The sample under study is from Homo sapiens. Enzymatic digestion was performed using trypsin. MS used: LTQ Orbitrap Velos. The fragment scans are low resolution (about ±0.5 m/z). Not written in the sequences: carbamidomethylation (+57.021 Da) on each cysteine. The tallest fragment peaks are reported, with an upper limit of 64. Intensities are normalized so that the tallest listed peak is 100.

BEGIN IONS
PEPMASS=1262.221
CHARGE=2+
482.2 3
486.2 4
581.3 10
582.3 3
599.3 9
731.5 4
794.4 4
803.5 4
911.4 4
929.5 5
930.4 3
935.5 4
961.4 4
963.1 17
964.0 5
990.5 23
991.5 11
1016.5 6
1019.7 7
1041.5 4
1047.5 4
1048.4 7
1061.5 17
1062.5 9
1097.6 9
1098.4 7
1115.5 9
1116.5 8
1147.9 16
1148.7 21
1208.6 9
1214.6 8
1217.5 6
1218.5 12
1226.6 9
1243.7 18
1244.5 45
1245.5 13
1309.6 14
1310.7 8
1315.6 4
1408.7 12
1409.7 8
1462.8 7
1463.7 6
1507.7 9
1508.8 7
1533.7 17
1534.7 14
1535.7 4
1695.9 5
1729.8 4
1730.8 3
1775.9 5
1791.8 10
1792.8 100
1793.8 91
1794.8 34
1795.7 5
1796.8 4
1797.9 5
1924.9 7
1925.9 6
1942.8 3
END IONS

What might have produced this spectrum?
1. VETGVLK(+4)PGMVVTFAPVNVTTEVK(+4) (near certain)

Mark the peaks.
{"b5": 486.2, "y5 or b6-H2O": 581.3, "b6": 599.3, "b7": 731.5, "y7": 794.4, "y18²⁺": 963.1, "y9": 990.5, "y9+i": 991.5, "b10": 1016.5, "y19²⁺": 1019.7, "y10": 1061.5, "y10+i": 1062.5, "y21²⁺ or b11-H2O": 1097.6, "b11": 1115.5, "y22²⁺": 1147.9, "y11": 1208.6, "b12": 1214.6, "y12": 1309.6, "y12+i": 1310.7, "b13": 1315.6, "y13": 1408.7, "y13+i": 1409.7, "b14": 1462.8, "b14+i": 1463.7, "y14": 1507.7, "y14+i": 1508.8, "b15": 1533.7, "b15+i": 1534.7, "y16": 1695.9, "b17": 1729.8, "b17+i": 1730.8, "y17-NH3": 1775.9, "y17": 1792.8, "y17+i": 1793.8}

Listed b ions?
b5, b6, b7, b10, b11, b12, b13, b14, b15 and b17.

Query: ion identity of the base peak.
m/z 1792.8 is y17: the last 17 residues (PGMVVTFAPVNVTTEVK), charge 1+.

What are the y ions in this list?
y7, y9, y10, y11, y12, y13, y14, y16, y17, y18, y19 and y22.